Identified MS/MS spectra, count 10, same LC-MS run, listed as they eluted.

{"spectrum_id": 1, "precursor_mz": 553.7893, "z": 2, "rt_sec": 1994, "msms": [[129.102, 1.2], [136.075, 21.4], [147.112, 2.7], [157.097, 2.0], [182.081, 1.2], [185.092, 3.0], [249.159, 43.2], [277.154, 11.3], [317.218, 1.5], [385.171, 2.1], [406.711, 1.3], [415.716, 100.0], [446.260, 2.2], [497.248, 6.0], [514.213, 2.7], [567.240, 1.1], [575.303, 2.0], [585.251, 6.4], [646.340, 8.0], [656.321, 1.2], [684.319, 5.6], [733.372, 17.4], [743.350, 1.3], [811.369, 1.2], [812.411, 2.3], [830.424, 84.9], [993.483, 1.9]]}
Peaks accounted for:
| m/z | ion |
|---|---|
| 147.11 | y1 +K |
| 317.22 | y3 +AV |
| 446.26 | y4 +E |
| 575.30 | y5 +E |
| 646.34 | y6 +A |
| 733.37 | y7 +S |
| 830.42 | y8 +P |
| 415.72 | y8++ |
| 993.48 | y9 +Y |
| 497.25 | y9++ |
| 277.15 | b2 +IY |
| 129.10 | y1-H2O |
| 812.41 | y8-H2O |
| 406.71 | y8-H2O++ |
| 249.16 | a2 |
| 157.10 | int(PS-CO) |
| 185.09 | int(PS) |
| 385.17 | int(PSAE) |
| 514.21 | int(PSAEE) |
| 585.25 | int(PSAEEA) |
| 136.08 | immonium Y |
Candidate: IYPSAEEAVK
Confidence in the match: 99%
Not ruled out: nothing close
Error: -1.3 ppm; Backbone bonds with an ion: 8 of 9

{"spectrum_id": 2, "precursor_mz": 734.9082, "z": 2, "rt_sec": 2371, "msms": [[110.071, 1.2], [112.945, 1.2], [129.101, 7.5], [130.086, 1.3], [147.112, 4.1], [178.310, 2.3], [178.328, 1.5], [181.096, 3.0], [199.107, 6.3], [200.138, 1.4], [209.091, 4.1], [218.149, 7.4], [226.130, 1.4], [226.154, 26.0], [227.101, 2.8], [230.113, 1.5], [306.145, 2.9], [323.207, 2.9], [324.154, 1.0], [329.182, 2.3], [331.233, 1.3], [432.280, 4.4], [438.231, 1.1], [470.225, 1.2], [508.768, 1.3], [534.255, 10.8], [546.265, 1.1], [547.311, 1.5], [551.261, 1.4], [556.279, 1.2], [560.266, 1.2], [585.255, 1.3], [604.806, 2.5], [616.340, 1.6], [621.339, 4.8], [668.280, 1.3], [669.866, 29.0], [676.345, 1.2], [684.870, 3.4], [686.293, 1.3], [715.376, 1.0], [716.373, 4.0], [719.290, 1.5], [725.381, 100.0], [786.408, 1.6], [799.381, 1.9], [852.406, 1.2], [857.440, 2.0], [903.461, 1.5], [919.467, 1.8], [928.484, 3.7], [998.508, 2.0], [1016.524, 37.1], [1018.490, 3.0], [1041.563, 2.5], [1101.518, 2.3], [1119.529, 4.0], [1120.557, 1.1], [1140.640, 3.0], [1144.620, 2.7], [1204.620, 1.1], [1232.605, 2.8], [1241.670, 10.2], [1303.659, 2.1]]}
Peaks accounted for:
| m/z | ion |
|---|---|
| 147.11 | y1 +K |
| 218.15 | y2 +A |
| 715.38 | y7 |
| 786.41 | y8 +A |
| 857.44 | y9 +A |
| 928.48 | y10 +A |
| 1041.56 | y11 +L |
| 1140.64 | y12 +V |
| 230.11 | b3 +SAA |
| 329.18 | b4 +V |
| 129.10 | y1-H2O |
| 130.09 | y1-NH3 |
| 200.14 | y2-H2O |
| 110.07 | immonium H |
Candidate: SAAVVLAAAHATTSAK
Confidence in the match: 90%
Not ruled out: nothing close
Error: -1.8 ppm; Backbone bonds with an ion: 9 of 15

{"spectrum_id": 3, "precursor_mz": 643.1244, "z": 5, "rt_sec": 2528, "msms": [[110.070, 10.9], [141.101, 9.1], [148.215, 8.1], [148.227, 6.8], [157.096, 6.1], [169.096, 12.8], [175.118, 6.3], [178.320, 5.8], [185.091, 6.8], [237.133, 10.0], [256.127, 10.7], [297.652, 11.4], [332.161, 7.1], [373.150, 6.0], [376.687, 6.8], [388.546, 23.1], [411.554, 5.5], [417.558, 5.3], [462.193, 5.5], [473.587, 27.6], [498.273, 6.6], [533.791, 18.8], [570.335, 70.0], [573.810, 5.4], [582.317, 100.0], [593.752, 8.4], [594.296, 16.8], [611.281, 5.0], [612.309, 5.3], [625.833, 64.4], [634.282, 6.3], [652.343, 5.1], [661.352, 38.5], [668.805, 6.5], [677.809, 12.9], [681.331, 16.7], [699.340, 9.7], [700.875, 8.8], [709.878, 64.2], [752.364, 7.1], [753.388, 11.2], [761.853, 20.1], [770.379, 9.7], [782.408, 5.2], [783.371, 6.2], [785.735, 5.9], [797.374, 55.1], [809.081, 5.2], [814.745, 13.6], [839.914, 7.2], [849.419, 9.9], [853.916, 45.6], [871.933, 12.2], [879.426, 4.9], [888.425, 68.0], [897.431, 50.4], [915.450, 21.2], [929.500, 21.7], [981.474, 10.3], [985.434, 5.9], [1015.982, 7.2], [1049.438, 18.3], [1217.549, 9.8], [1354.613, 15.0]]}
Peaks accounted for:
| m/z | ion |
|---|---|
| 175.12 | y1 +R |
| 570.34 | y5 |
| 782.41 | y7 +PD |
| 498.27 | y9++ +GR |
| 533.79 | y10++ +A |
| 582.32 | y11++ +P |
| 388.55 | y11+++ |
| 625.83 | y12++ +S |
| 417.56 | y12+++ |
| 661.35 | y13++ +A |
| 709.88 | y14++ +P |
| 473.59 | y14+++ |
| 753.39 | y15++ +S |
| 929.50 | y19++ |
| 785.74 | y23+++ |
| 814.75 | y24+++ +S |
| 612.31 | b6 |
| 699.34 | b7 +S |
| 770.38 | b8 +A |
| 1217.55 | b12 |
| 1354.61 | b13 +H |
| 677.81 | b13++ |
| 761.85 | b15++ +PA |
| 797.37 | b16++ +A |
| 853.92 | b17++ +L |
| 897.43 | b18++ +S |
| 981.47 | b20++ +PA |
| 652.34 | y13-H2O++ |
| 700.88 | y14-H2O++ |
| 237.13 | b2-NH3 |
| 594.30 | b6-H2O |
| 297.65 | b6-H2O++ |
| 681.33 | b7-H2O |
| 752.36 | b8-H2O |
| 376.69 | b8-H2O++ |
| 668.81 | b13-H2O++ |
| 888.43 | b18-H2O++ |
| 1015.98 | b21-H2O++ |
| 141.10 | int(PA-CO) |
| 157.10 | int(PS-CO) |
| 169.10 | int(PA) |
| 185.09 | int(PS) |
| 256.13 | int(SPA) |
| 110.07 | immonium H |
Candidate: RPSPSSSASSWSHPAALSPASPAGRPDPVAQR
Confidence in the match: 98%
Not ruled out: nothing close
Error: -1.9 ppm; Backbone bonds with an ion: 18 of 31

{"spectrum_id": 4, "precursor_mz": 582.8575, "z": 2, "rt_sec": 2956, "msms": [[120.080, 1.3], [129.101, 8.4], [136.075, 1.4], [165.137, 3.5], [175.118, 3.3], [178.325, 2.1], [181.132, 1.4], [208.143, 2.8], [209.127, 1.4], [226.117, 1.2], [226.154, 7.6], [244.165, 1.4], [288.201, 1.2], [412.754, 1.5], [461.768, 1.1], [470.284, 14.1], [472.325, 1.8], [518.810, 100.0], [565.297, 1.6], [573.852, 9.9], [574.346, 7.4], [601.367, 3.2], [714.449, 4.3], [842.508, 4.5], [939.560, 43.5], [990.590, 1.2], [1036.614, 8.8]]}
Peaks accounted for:
| m/z | ion |
|---|---|
| 175.12 | y1 +R |
| 288.20 | y2 +L |
| 472.33 | y4 +AI |
| 601.37 | y5 +E |
| 714.45 | y6 +I |
| 842.51 | y7 +Q |
| 939.56 | y8 +P |
| 470.28 | y8++ |
| 1036.61 | y9 +P |
| 518.81 | y9++ |
| 226.15 | b2 +KP |
| 990.59 | b9 |
| 412.75 | y7-H2O++ |
| 461.77 | y8-NH3++ |
| 208.14 | b2-H2O |
| 209.13 | b2-NH3 |
| 573.85 | precursor-H2O++ |
| 574.35 | precursor-NH3++ |
| 226.12 | int(PQ) |
| 565.30 | int(PPQIE) |
Candidate: KPPQIEAILR
Confidence in the match: 99%
Not ruled out: nothing close
Error: -1.9 ppm; Backbone bonds with an ion: 8 of 9

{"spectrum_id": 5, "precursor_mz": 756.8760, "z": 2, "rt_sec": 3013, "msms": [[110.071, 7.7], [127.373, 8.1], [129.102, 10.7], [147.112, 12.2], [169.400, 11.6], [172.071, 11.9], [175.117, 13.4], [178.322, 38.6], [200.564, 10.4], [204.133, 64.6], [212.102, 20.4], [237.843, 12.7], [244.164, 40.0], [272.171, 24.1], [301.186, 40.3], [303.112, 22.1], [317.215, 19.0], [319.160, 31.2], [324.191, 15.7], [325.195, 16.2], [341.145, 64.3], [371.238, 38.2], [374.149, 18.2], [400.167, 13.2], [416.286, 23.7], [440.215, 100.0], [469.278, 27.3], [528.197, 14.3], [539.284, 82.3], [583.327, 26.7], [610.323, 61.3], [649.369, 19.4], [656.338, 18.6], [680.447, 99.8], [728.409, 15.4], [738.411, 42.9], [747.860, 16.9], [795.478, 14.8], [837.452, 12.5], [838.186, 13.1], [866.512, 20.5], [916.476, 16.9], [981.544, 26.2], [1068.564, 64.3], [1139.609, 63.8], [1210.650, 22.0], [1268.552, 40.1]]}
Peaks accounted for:
| m/z | ion |
|---|---|
| 175.12 | y1 +R |
| 272.17 | y2 +P |
| 371.24 | y3 +V |
| 680.45 | y6 +PVI |
| 795.48 | y7 +D |
| 866.51 | y8 +A |
| 981.54 | y9 +D |
| 1068.56 | y10 +S |
| 1139.61 | y11 +A |
| 1210.65 | y12 +A |
| 172.07 | b2 +GN |
| 303.11 | b3 +M |
| 374.15 | b4 +A |
| 747.86 | precursor-H2O++ |
Candidate: GNMAASDADPVIVPR
Confidence in the match: 99%
Not ruled out: nothing close
Error: -1.8 ppm; Backbone bonds with an ion: 11 of 14

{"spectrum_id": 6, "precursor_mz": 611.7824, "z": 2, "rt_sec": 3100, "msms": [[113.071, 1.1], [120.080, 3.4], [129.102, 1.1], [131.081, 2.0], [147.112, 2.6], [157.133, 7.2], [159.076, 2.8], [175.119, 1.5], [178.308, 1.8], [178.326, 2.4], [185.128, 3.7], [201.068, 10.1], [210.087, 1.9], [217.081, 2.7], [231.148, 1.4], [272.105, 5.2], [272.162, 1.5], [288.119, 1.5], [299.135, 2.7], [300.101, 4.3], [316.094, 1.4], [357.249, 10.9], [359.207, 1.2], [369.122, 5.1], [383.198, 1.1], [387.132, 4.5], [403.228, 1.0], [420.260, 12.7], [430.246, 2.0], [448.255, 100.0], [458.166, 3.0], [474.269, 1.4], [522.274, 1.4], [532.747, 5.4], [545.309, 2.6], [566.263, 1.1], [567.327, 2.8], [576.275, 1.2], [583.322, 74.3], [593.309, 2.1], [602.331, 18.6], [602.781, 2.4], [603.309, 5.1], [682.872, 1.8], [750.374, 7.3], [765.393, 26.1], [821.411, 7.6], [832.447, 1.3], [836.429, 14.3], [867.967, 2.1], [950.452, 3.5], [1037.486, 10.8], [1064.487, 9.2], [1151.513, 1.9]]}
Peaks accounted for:
| m/z | ion |
|---|---|
| 147.11 | y1 +K |
| 357.25 | y3 +PL |
| 545.31 | y5 +GM |
| 602.33 | y6 +G |
| 765.39 | y7 +Y |
| 383.20 | y7++ |
| 836.43 | y8 +A |
| 1064.49 | y9 +C[+125.0477] |
| 532.75 | y9++ |
| 1151.51 | y10 +S |
| 159.08 | b2 +AS |
| 387.13 | b3 +C[+125.0477] |
| 458.17 | b4 +A |
| 129.10 | y1-H2O |
| 369.12 | b3-H2O |
| 131.08 | a2 |
| 602.78 | precursor-H2O++ |
Candidate: ASC[+125.0477]AYGGMPLK
Confidence in the match: 99%
Not ruled out: nothing close
Error: -1.6 ppm; Backbone bonds with an ion: 8 of 10

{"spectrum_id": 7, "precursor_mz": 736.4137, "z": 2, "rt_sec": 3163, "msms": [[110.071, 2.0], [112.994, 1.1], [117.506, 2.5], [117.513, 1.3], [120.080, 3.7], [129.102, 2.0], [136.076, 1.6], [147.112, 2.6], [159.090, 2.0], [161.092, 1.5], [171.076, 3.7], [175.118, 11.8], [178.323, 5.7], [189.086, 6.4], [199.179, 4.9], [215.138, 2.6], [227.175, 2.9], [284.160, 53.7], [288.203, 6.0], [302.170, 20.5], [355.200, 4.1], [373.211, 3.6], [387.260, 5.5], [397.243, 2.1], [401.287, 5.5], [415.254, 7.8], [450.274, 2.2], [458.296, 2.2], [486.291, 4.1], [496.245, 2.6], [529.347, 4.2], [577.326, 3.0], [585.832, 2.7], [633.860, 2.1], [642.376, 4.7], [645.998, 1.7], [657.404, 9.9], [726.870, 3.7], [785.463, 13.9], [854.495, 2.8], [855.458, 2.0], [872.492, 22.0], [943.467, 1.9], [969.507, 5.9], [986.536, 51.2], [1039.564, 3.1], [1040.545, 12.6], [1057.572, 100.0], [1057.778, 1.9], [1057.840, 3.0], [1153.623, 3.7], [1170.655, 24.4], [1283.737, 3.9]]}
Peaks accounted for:
| m/z | ion |
|---|---|
| 175.12 | y1 +R |
| 288.20 | y2 +L |
| 401.29 | y3 +L |
| 529.35 | y4 +Q |
| 657.40 | y5 +Q |
| 785.46 | y6 +Q |
| 872.49 | y7 +S |
| 986.54 | y8 +N |
| 1057.57 | y9 +A |
| 1170.66 | y10 +I |
| 585.83 | y10++ |
| 1283.74 | y11 +L |
| 642.38 | y11++ |
| 189.09 | b2 +ST |
| 302.17 | b3 +L |
| 415.25 | b4 +I |
| 486.29 | b5 +A |
| 855.46 | y7-NH3 |
| 969.51 | y8-NH3 |
| 1039.56 | y9-H2O |
| 1040.55 | y9-NH3 |
| 1153.62 | y10-NH3 |
| 633.86 | y11-NH3++ |
| 171.08 | b2-H2O |
| 284.16 | b3-H2O |
| 397.24 | b4-H2O |
| 161.09 | a2 |
| 387.26 | a4 |
| 458.30 | a5 |
| 199.18 | int(LI-CO) |
| 215.14 | int(TL) |
| 227.18 | int(LI) |
Candidate: STLIANSQQQLLR
Confidence in the match: 99%
Not ruled out: nothing close
Error: -1.8 ppm; Backbone bonds with an ion: 11 of 12

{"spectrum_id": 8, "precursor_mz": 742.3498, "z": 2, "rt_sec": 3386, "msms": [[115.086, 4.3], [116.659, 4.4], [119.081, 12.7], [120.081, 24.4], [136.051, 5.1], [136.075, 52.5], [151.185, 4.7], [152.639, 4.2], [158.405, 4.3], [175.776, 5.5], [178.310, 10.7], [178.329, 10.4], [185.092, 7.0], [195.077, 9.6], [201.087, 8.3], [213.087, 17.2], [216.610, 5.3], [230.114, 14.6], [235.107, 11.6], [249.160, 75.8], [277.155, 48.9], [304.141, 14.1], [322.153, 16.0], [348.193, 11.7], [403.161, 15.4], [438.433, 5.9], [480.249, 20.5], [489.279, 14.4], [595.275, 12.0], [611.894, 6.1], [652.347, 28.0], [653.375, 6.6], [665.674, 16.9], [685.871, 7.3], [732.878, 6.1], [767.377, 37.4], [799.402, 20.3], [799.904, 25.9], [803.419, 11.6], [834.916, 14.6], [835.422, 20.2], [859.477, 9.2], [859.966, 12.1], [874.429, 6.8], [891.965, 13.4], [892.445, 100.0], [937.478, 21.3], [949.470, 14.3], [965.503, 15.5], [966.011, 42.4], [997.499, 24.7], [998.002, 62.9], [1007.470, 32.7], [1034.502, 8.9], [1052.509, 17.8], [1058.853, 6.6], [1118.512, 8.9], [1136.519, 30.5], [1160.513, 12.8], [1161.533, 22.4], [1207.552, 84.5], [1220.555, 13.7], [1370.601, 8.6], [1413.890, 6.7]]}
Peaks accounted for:
| m/z | ion |
|---|---|
| 480.25 | y4 |
| 595.28 | y5 +D |
| 892.45 | y8 +PSL |
| 1007.47 | y9 +D |
| 1136.52 | y10 +E |
| 1207.55 | y11 +A |
| 1370.60 | y12 +Y |
| 277.16 | b2 +LY |
| 348.19 | b3 +A |
| 874.43 | y8-H2O |
| 1118.51 | y10-H2O |
| 249.16 | a2 |
| 185.09 | int(PS) |
| 201.09 | int(AE) |
| 213.09 | int(DP) |
| 235.11 | int(YA) |
| 120.08 | immonium F |
| 136.08 | immonium Y |
Candidate: LYAEDPSLDGFEK
Confidence in the match: 99%
Not ruled out: nothing close
Error: -1.9 ppm; Backbone bonds with an ion: 7 of 12

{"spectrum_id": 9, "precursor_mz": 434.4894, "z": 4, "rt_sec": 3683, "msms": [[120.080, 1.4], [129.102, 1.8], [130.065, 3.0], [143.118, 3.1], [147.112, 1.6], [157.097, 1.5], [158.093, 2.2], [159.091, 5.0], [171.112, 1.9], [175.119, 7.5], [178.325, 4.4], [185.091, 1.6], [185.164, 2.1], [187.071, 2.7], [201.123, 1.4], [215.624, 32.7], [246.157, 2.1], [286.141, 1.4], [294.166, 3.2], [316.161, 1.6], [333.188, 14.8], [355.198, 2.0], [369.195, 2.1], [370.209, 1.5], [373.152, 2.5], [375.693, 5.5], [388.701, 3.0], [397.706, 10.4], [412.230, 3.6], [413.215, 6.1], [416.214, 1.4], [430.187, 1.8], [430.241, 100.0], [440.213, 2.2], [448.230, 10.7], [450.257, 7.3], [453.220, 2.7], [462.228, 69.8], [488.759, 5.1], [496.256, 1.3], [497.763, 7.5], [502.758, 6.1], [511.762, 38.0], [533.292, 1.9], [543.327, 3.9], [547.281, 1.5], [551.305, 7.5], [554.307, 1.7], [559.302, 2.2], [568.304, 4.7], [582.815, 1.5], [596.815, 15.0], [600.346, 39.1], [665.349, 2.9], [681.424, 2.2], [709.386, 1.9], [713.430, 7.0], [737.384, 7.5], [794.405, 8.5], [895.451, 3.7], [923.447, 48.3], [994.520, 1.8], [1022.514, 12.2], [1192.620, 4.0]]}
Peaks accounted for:
| m/z | ion |
|---|---|
| 175.12 | y1 +R |
| 246.16 | y2 +A |
| 333.19 | y3 +S |
| 430.24 | y4 +P |
| 215.62 | y4++ |
| 543.33 | y5 +L |
| 600.35 | y6 +G |
| 713.43 | y7 +L |
| 294.17 | b2 +RH |
| 450.26 | b4 +GV |
| 551.31 | b5 +T |
| 737.38 | b6 +W |
| 369.20 | b6++ |
| 794.41 | b7 +G |
| 397.71 | b7++ |
| 923.45 | b8 +E |
| 462.23 | b8++ |
| 1022.51 | b9 +V |
| 511.76 | b9++ |
| 568.30 | b10++ +L |
| 1192.62 | b11 +G |
| 596.82 | b11++ |
| 158.09 | y1-NH3 |
| 316.16 | y3-NH3 |
| 412.23 | y4-H2O |
| 413.22 | y4-NH3 |
| 533.29 | b5-H2O |
| 388.70 | b7-H2O++ |
| 453.22 | b8-H2O++ |
| 502.76 | b9-H2O++ |
| 559.30 | b10-H2O++ |
| 709.39 | a6 |
| 895.45 | a8 |
| 994.52 | a9 |
| 129.10 | int(GV-CO) |
| 143.12 | int(LG-CO) |
| 157.10 | int(GV) |
| 171.11 | int(LG) |
| 185.09 | int(PS) |
| 187.07 | int(GE) |
| 201.12 | int(VT) |
| 286.14 | int(GEV) |
| 355.20 | int(GLPS) |
| 373.15 | int(WGE) |
| 159.09 | immonium W |
Candidate: RHGVTWGEVLGLPSAR
Confidence in the match: 99%
Not ruled out: nothing close
Error: -2.3 ppm; Backbone bonds with an ion: 13 of 15

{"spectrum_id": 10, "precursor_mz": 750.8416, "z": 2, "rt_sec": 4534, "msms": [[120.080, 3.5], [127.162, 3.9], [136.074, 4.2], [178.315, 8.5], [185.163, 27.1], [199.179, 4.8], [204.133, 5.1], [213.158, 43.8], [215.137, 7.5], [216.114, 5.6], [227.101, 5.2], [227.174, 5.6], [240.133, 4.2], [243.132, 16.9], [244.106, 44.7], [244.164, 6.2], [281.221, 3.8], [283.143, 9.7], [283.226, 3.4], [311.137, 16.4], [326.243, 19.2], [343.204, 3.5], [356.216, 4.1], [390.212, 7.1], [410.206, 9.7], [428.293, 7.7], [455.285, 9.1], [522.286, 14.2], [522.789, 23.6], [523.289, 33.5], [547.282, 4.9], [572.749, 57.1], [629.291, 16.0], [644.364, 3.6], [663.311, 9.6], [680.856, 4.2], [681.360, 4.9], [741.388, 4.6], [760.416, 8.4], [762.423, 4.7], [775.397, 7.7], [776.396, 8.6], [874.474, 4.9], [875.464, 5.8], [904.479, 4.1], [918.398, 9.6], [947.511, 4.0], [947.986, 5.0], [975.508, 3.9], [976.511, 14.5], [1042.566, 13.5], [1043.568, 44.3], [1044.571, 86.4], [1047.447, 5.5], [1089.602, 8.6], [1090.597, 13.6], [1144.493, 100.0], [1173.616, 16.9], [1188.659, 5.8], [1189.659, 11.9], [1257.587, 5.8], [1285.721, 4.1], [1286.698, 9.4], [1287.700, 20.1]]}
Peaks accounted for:
| m/z | ion |
|---|---|
| 918.40 | y7 |
| 1047.45 | y8 +E |
| 1144.49 | y9 +P |
| 572.75 | y9++ |
| 1257.59 | y10 +L |
| 629.29 | y10++ |
| 244.11 | b2 +GW |
| 216.11 | a2 |
Candidate: GWLPEDC[+125.0477]LATDR
Confidence in the match: 90%
Not ruled out: nothing close
Error: -1.9 ppm; Backbone bonds with an ion: 4 of 11
Likely co-fragmented peptide: YFVLTVIDAGSGQK (2+), giving b2 311.14, b3 410.21, b4 523.29, y6 547.28, y8 775.40, y10 975.51

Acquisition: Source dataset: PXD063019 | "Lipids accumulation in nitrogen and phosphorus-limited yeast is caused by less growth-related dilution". Species in the dataset: Yarrowia lipolytica and Rhodotorula toruloides. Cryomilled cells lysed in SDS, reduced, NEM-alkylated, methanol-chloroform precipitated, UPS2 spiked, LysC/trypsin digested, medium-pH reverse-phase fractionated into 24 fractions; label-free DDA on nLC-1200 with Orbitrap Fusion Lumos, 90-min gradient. Enzyme: trypsin. Precursor fragmentation: HCD.